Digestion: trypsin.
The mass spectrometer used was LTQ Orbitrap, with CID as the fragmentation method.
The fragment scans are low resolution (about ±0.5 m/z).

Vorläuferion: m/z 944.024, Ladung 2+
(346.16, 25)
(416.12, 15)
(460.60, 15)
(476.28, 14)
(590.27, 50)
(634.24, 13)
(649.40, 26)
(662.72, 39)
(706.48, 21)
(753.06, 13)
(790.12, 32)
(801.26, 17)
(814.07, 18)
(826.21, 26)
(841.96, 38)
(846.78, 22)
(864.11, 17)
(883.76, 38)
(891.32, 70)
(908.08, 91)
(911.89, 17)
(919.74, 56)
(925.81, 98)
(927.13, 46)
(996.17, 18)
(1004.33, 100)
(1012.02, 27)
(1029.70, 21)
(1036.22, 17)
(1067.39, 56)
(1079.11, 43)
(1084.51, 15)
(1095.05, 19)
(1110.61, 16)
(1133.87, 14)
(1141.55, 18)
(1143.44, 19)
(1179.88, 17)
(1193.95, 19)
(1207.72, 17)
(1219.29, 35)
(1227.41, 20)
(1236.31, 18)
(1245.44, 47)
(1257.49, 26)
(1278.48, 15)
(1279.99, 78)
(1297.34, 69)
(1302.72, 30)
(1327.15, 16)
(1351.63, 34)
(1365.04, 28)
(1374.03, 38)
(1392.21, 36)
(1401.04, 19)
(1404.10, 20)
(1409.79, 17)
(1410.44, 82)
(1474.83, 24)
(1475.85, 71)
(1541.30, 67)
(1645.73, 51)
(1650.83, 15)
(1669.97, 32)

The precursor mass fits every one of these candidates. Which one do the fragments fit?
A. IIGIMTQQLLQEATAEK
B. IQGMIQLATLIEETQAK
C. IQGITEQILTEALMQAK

Candidate C.

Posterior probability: 99%
Peaks accounted for: y3 at 346.16, y5 at 590.27, b7-NH3 at 753.06, y7 at 790.12, y8 at 891.32, y9 at 1004.33, y11 at 1245.44, b12 at 1297.34, b13 at 1410.44, y13 at 1475.85, y15 at 1645.73, b15 at 1669.97